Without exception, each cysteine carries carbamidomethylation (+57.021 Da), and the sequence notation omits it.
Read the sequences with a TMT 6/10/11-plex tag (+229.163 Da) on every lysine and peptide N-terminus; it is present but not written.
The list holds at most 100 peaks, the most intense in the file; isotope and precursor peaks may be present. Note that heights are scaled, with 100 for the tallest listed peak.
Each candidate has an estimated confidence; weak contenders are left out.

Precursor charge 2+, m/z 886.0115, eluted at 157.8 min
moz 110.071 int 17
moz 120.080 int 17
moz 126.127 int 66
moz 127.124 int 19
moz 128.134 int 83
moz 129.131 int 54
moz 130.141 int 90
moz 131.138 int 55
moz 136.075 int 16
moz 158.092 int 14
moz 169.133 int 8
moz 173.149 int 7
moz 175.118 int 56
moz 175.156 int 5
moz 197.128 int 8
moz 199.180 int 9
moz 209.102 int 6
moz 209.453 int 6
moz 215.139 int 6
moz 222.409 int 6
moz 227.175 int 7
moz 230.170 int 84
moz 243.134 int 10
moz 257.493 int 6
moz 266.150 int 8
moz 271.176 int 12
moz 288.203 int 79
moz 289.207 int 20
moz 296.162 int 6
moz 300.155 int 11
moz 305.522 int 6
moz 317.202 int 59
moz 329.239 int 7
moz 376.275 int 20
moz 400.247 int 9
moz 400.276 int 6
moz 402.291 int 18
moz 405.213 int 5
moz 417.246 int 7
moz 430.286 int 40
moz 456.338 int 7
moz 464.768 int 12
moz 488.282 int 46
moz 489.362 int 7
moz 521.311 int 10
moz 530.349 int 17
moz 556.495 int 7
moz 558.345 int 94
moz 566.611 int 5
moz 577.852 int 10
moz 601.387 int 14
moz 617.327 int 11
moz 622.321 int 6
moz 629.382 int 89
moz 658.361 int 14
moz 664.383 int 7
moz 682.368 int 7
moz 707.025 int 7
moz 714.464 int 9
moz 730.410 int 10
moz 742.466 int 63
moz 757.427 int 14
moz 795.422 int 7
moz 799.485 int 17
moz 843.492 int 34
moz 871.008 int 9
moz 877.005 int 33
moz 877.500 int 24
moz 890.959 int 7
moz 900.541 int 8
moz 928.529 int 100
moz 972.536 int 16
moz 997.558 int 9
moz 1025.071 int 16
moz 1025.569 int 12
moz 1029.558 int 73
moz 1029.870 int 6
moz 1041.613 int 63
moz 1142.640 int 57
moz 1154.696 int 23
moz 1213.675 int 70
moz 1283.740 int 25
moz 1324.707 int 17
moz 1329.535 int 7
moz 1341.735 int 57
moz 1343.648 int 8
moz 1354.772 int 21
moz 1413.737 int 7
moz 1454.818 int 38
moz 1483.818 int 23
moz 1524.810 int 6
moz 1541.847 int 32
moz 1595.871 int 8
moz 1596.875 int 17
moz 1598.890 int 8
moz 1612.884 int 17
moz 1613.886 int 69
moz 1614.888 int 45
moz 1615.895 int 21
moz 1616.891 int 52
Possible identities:
* SLQALGEIIEAELR (prob. 0.99)
Modifications: only the fixed ones | Elemental formula: C75[13C]4H136N19[15N]O25 | Monoisotopic mass: 1770.0090 Da | Cleavages seen: 13 of 13 | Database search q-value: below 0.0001 | Source protein: Phenylalanine--tRNA ligase alpha subunit (FARSA, A0ABI8ARW3) | Location: 43-56 | Species: Felis catus | Measured neutral mass: 1770.008 Da
What each peak is:
126.127	reporter
127.124	reporter
128.134	reporter
129.131	reporter
130.141	reporter
131.138	reporter
158.092	y1-NH3
175.118	y1
199.180	int. II-CO
215.139	int. EI-CO
227.175	int. II
230.170	tag ion
243.134	int. EI
271.176	y2-NH3
288.203	y2
289.207	y2 isotope
300.155	int. LGE
317.202	b1
402.291	a2
417.246	y3
430.286	b2
488.282	y4
530.349	a3
558.345	b3
601.387	a4
617.327	y5
629.382	b4
730.410	y6
742.466	b5
799.485	b6
843.492	y7
877.005	p-H2O^2+
877.500	p-H2O^2+ isotope
900.541	a7
928.529	b7
972.536	y8
1029.558	y9
1041.613	b8
1142.640	y10
1154.696	b9
1213.675	y11
1283.740	b10
1324.707	y12-NH3
1341.735	y12
1354.772	b11
1454.818	y13
1483.818	b12

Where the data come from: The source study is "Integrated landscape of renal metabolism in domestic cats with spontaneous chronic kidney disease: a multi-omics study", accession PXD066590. The biological source of the sample is Felis catus. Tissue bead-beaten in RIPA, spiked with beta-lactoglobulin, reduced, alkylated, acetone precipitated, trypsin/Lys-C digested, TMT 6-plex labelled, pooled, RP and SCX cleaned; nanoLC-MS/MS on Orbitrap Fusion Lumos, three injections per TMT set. The sample: material: kidney medulla. Proteins were proteolysed with trypsin. MS/MS acquired on Orbitrap Fusion Lumos.